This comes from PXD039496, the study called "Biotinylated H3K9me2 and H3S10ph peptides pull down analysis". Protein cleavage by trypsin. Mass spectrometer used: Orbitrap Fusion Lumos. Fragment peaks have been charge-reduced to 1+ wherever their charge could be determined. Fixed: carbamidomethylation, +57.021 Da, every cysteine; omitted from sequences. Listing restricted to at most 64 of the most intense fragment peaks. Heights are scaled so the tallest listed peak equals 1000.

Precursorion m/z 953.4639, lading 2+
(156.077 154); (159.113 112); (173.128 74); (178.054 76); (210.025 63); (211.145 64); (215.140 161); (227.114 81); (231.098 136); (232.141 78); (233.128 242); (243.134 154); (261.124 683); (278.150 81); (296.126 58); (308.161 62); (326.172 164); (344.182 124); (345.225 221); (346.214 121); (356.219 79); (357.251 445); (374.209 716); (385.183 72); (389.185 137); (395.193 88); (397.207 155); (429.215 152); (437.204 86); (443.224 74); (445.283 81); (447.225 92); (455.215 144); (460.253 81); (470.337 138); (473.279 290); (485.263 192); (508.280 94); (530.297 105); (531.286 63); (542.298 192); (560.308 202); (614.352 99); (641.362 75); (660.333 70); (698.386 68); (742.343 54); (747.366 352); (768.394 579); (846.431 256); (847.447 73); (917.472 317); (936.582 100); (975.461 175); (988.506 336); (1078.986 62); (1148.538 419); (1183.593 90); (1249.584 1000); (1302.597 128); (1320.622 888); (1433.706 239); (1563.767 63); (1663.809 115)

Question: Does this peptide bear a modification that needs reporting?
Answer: Negative.

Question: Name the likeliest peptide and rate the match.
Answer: EITELATCAAVSEADIGR
Certainty: 99%

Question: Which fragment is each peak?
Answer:
- 215.140: a2
- 231.098: internal-TE
- 232.141: y2
- 243.134: b2
- 326.172: b3-H2O
- 344.182: b3
- 345.225: y3
- 443.224: y4-NH3
- 455.215: b4-H2O
- 460.253: y4
- 531.286: y5
- 660.333: y6
- 747.366: y7
- 846.431: y8
- 917.472: y9
- 988.506: y10
- 1148.538: y11
- 1249.584: y12
- 1320.622: y13
- 1433.706: y14
- 1663.809: y16

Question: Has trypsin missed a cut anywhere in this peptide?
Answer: The peptide contains none.

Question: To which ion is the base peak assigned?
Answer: m/z 1249.584 represents y12, namely the last 12 residues (TCAAVSEADIGR), charge 1+.

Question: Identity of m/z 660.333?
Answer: Assignment for m/z 660.333: y6, i.e. the last 6 residues (EADIGR), charge 1+.

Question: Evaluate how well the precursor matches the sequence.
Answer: Using the theoretical m/z of 953.4648, one obtains an error of -0.9 ppm.